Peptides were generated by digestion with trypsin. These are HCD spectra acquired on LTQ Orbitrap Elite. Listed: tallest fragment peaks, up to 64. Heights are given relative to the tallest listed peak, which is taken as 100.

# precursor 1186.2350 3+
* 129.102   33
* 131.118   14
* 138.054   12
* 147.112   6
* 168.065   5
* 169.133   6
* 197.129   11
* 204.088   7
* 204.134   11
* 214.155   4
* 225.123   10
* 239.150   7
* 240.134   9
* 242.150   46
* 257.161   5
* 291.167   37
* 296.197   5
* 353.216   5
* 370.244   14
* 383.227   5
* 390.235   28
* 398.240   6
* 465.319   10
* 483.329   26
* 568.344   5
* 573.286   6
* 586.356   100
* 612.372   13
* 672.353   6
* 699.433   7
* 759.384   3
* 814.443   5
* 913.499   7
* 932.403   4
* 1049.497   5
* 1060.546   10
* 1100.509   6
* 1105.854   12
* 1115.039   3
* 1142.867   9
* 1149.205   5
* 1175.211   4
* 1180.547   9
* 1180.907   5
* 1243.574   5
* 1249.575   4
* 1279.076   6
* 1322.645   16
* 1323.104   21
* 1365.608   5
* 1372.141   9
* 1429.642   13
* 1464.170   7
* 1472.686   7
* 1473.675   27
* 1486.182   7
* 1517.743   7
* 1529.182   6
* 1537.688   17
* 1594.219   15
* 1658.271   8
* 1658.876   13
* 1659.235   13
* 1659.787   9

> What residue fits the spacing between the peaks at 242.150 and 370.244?
The gap amounts to 128.094; the matching residue is lysine (K) at residue mass 128.095.

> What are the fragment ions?
mz,ion
147.11,y1 +K
204.13,y2 +G
291.17,y3 +S
390.24,y4 +V
586.36,y6 +PV
699.43,y7 +I
1060.55,y10 +SC(cam)N
1517.74,y14
759.38,y14^2
1049.50,y18^2
1243.57,y21^2 +QME
1279.08,y22^2 +A
1372.14,y24^2 +VS
1537.69,y27^2 +ESD
1594.22,y28^2 +L
1658.27,y29^2 +K
1105.85,y29^3
242.15,b2 +IQ
370.24,b3 +K
483.33,b4 +L
612.37,b5 +E
913.50,b8 +SDV
1429.64,b24^2
1486.18,b25^2 +I
129.10,y1-H2O
568.34,y6-H2O
398.24,y8-H2O^2
1464.17,y26-H2O^2
1529.18,y27-NH3^2
225.12,b2-NH3
353.22,b3-NH3
465.32,b4-H2O
214.16,a2
1180.55,p-NH3^3
169.13,PV-CO internal
197.13,PV internal
257.16,QK internal
296.20,PVV internal
383.23,PVVS internal

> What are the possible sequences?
{"IQKLESDVSAQMEYC(cam)RTPC(cam)TVSC(cam)NIPVVSGK": "99%"}